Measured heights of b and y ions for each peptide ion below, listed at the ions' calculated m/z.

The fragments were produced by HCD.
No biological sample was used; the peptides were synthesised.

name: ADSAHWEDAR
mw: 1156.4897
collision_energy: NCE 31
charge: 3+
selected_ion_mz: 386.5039
peak_mz: [175.119, 187.071, 246.156, 361.183, 407.186, 442.704, 482.199, 486.220, 490.226, 543.734, 676.305, 813.364, 884.401]
y: [11.9, 12.0, 100.0, 9.6, 41.0, 5.4, 2.5, 12.4, 20.4, 9.2, 69.5, 15.8, 1.7]
assignment: ["y1", "b2", "y2", "y3", "y6++", "y7++", "b5", "y8++", "y4", "y9++", "y5", "y6", "y7"]

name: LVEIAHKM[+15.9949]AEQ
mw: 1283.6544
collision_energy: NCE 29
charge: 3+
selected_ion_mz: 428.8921
peak_mz: [147.076, 213.160, 276.119, 342.202, 347.156, 380.176, 415.695, 472.237, 494.192, 536.758, 586.292, 622.286, 759.345, 830.383, 943.467]
y: [84.7, 35.0, 5.6, 16.1, 2.2, 22.4, 37.6, 36.3, 4.3, 100.0, 85.3, 22.1, 24.3, 31.9, 9.8]
assignment: ["y1", "b2", "y2", "b3", "y3", "y6++", "y7++", "y8++", "y4", "y9++", "y10++", "y5", "y6", "y7", "y8"]

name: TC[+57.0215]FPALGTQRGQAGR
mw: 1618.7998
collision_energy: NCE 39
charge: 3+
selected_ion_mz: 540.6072
peak_mz: [175.119, 232.140, 262.086, 303.178, 437.236, 465.747, 488.258, 522.289, 557.807, 606.334, 679.868, 759.883, 1043.570]
y: [15.5, 3.9, 28.8, 3.2, 2.0, 9.7, 10.2, 13.8, 19.8, 100.0, 43.6, 3.4, 1.6]
assignment: ["y1", "y2", "b2", "y3", "y8++", "y9++", "y5", "y10++", "y11++", "y12++", "y13++", "y14++", "y10"]

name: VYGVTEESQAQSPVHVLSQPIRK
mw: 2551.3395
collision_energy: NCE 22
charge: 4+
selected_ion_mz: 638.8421
peak_mz: [147.113, 257.179, 263.139, 320.160, 364.724, 419.229, 425.263, 454.273, 496.960, 513.351, 520.277, 520.639, 539.330, 563.325, 592.336, 637.391, 649.319, 678.364, 680.907, 712.047, 728.441, 744.936, 745.069, 764.077, 778.362, 780.454, 818.431, 844.484, 865.394, 888.000, 952.521, 993.452, 1017.042, 1064.490, 1067.566]
y: [1.7, 0.7, 42.8, 17.2, 0.9, 16.8, 1.8, 2.3, 3.3, 5.1, 3.4, 8.1, 1.9, 2.7, 7.5, 19.2, 5.6, 8.7, 30.5, 59.2, 1.8, 33.1, 5.8, 100.0, 6.8, 37.2, 18.0, 7.0, 2.9, 12.0, 6.3, 4.2, 2.9, 1.7, 2.0]
assignment: ["y1", "y4++", "b2", "b3", "y6++", "b4", "y11+++", "y12+++", "y13+++", "y4", "b5", "y14+++", "y9++", "y15+++", "y16+++", "y11++", "b6", "y18+++", "y12++", "y19+++", "y6", "y13++", "y20+++", "y21+++", "b7", "y14++", "y22+++", "y15++", "b8", "y16++", "y17++", "b9", "y18++", "b10", "y19++"]

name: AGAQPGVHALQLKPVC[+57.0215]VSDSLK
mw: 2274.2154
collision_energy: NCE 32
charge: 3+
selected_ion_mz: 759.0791
peak_mz: [129.066, 147.113, 200.103, 260.197, 328.162, 347.229, 425.214, 451.746, 462.256, 502.758, 515.775, 549.288, 566.805, 581.304, 648.356, 687.376, 718.363, 743.919, 779.437, 789.400, 808.387, 814.440, 847.967, 897.501, 902.484, 907.455, 926.011, 974.538, 1004.508, 1008.520, 1030.543, 1038.567, 1132.603, 1143.627, 1245.687, 1271.722, 1373.746, 1486.830, 1557.867]
y: [16.0, 16.3, 60.3, 4.9, 22.0, 14.5, 1.5, 1.3, 17.9, 17.7, 2.9, 10.7, 4.0, 3.0, 4.9, 14.3, 6.4, 4.2, 4.8, 4.6, 14.1, 4.5, 18.4, 1.6, 6.1, 5.4, 6.9, 100.0, 76.3, 1.7, 15.8, 1.1, 10.3, 8.8, 7.7, 3.3, 3.2, 4.8, 2.9]
assignment: ["b2", "y1", "b3", "y2", "b4", "y3", "b5", "b10++", "y4", "y9++", "b11++", "y5", "y10++", "b7", "y6", "y12++", "b8", "y13++", "y14++", "b9", "y7", "b16++", "y15++", "y16++", "b10", "y8", "y17++", "y18++", "y9", "b20++", "b11", "y19++", "y10", "b12", "y11", "b13", "y12", "y13", "y14"]

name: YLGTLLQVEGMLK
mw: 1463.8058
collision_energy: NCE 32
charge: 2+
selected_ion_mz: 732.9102
peak_mz: [147.113, 260.197, 277.155, 334.176, 435.224, 448.259, 577.301, 594.836, 676.370, 804.428, 917.512, 1030.597, 1131.644, 1188.666, 1301.750]
y: [19.1, 15.9, 36.9, 9.2, 7.8, 27.6, 25.7, 5.4, 34.8, 41.0, 81.5, 40.2, 15.3, 100.0, 6.5]
assignment: ["y1", "y2", "b2", "b3", "b4", "y4", "y5", "y11++", "y6", "y7", "y8", "y9", "y10", "y11", "y12"]

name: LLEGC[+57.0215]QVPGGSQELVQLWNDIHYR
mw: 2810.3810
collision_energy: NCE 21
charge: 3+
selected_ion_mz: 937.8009
peak_mz: [175.119, 227.175, 338.182, 352.180, 356.218, 413.239, 475.241, 502.241, 558.783, 573.270, 588.325, 622.812, 672.346, 701.329, 703.352, 728.888, 793.410, 800.397, 817.395, 897.450, 900.955, 929.466, 954.471, 957.977, 1003.474, 1006.503, 1056.037, 1098.525, 1116.558, 1120.066, 1200.082, 1228.592, 1237.610, 1244.617, 1293.114, 1343.686, 1355.626, 1468.710, 1567.778]
y: [0.7, 5.3, 1.7, 0.3, 3.1, 0.9, 1.8, 0.7, 0.8, 2.6, 0.7, 1.4, 1.0, 4.7, 1.0, 0.4, 0.3, 29.9, 2.0, 1.0, 0.4, 1.5, 0.3, 1.9, 3.7, 100.0, 10.5, 0.4, 1.5, 5.6, 2.3, 7.9, 0.6, 2.3, 3.2, 0.5, 0.7, 0.4, 0.5]
assignment: ["y1", "b2", "y2", "y5++", "b3", "b4", "y3", "y7++", "y8++", "b5", "y4", "y9++", "y10++", "b6", "y5", "y11++", "y12++", "b7", "y6", "b8", "y14++", "y15++", "b9", "y16++", "y7", "y17++", "y18++", "b11", "y8", "y19++", "y20++", "y21++", "b22++", "y9", "y22++", "y10", "b13", "b14", "b15"]

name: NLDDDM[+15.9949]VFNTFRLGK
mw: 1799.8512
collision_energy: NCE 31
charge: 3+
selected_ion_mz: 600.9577
peak_mz: [147.113, 204.134, 228.134, 317.218, 343.161, 361.221, 418.243, 473.319, 491.777, 541.311, 573.215, 614.829, 620.388, 672.342, 720.250, 721.436, 729.856, 787.369, 835.478, 843.911, 982.547, 1081.615]
y: [20.1, 14.8, 39.4, 14.3, 3.0, 2.6, 7.3, 20.5, 21.0, 13.3, 2.2, 21.7, 47.1, 22.3, 3.2, 27.1, 35.5, 100.0, 63.8, 10.4, 61.0, 19.1]
assignment: ["y1", "y2", "b2", "y3", "b3", "y6++", "y7++", "y4", "y8++", "y9++", "b5", "y10++", "y5", "y11++", "b6", "y6", "y12++", "y13++", "y7", "y14++", "y8", "y9"]

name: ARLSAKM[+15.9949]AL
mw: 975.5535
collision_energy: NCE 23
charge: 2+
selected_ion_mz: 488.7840
peak_mz: [132.102, 203.139, 228.146, 350.174, 387.718, 423.237, 499.299, 627.394, 749.423, 774.429]
y: [11.4, 20.4, 4.9, 29.0, 11.6, 100.0, 12.8, 91.7, 5.3, 7.5]
assignment: ["y1", "y2", "b2", "y3", "b7++", "b8++", "b5", "b6", "y7", "b7"]

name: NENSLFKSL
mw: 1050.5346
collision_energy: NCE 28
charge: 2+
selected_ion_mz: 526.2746
peak_mz: [132.102, 219.134, 244.093, 347.229, 358.136, 404.732, 445.168, 494.297, 558.252, 607.381, 694.413, 705.320, 808.456, 833.415, 937.499]
y: [35.0, 32.1, 63.2, 39.6, 12.6, 11.2, 11.4, 41.5, 5.8, 19.1, 33.2, 5.7, 100.0, 2.6, 7.1]
assignment: ["y1", "y2", "b2", "y3", "b3", "y7++", "b4", "y4", "b5", "y5", "y6", "b6", "y7", "b7", "y8"]

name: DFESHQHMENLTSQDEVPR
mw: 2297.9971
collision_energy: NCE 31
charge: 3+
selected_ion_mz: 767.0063
peak_mz: [175.119, 263.103, 272.172, 371.240, 392.145, 441.180, 479.177, 500.283, 506.701, 571.222, 615.310, 628.243, 684.786, 735.309, 743.368, 830.400, 881.354, 910.921, 931.448, 954.437, 1012.394, 1018.958, 1044.532, 1158.575, 1255.480, 1287.618, 1368.564, 1418.658]
y: [9.1, 29.6, 48.5, 20.9, 7.9, 24.1, 3.7, 42.7, 14.5, 36.7, 37.0, 81.8, 22.8, 6.6, 28.0, 100.0, 31.2, 4.9, 96.6, 4.3, 6.9, 6.2, 16.1, 19.7, 9.2, 14.0, 6.5, 8.2]
assignment: ["y1", "b2", "y2", "y3", "b3", "b7++", "b4", "y4", "b8++", "b9++", "y5", "b10++", "b11++", "b12++", "y6", "y7", "b7", "y15++", "y8", "y16++", "b8", "y17++", "y9", "y10", "b10", "y11", "b11", "y12"]